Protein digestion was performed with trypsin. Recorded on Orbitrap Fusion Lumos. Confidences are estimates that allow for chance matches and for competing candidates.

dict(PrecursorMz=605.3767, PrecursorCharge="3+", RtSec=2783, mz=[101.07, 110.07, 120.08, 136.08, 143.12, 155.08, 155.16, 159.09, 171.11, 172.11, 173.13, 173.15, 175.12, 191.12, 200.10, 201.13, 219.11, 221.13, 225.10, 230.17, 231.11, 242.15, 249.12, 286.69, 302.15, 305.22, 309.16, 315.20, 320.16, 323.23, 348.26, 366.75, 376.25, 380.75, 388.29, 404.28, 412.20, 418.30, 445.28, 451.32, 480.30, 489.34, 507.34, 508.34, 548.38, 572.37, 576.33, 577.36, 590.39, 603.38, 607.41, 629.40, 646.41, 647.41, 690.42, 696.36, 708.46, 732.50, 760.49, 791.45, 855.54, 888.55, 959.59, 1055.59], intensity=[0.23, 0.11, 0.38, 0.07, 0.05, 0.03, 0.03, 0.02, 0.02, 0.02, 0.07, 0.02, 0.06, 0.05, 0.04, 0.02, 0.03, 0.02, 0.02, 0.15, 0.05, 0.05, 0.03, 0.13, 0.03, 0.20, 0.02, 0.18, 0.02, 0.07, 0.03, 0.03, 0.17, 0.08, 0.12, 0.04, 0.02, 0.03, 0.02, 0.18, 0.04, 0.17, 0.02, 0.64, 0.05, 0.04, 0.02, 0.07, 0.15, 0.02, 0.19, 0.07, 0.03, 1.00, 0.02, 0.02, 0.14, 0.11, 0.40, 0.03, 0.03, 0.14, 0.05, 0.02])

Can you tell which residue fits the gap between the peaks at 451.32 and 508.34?
The match is glycine (G): gap 57.02, residue mass 57.02.

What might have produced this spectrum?
(+304.21)-AITGIQAFTVGK(+304.21)
Conf.: 0.99

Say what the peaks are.
imm. Q at 101.07; imm. F at 120.08; internal GI-CO at 143.12; internal GI at 171.11; internal QA-CO at 172.11; internal TV-CO at 173.13; internal AF-CO at 191.12; internal QA at 200.10; internal TV at 201.13; internal AF at 219.11; internal FT-CO at 221.13; internal FT-H2O at 231.11; internal IQ at 242.15; internal FT at 249.12; internal AFT-H2O at 302.15; cleaved tag at 305.22; internal AFT at 320.16; a(1) at 348.26; b(1) at 376.25; y(1) at 451.32; b(2) at 489.34; y(2) at 508.34; b(3) at 590.39; y(3) at 607.41; b(4)-H2O at 629.40; b(4) at 647.41; y(4) at 708.46; a(5) at 732.50; b(5) at 760.49; y(5) at 855.54; b(6) at 888.55; b(7) at 959.59

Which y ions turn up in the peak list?
y1, y2, y3, y4 and y5.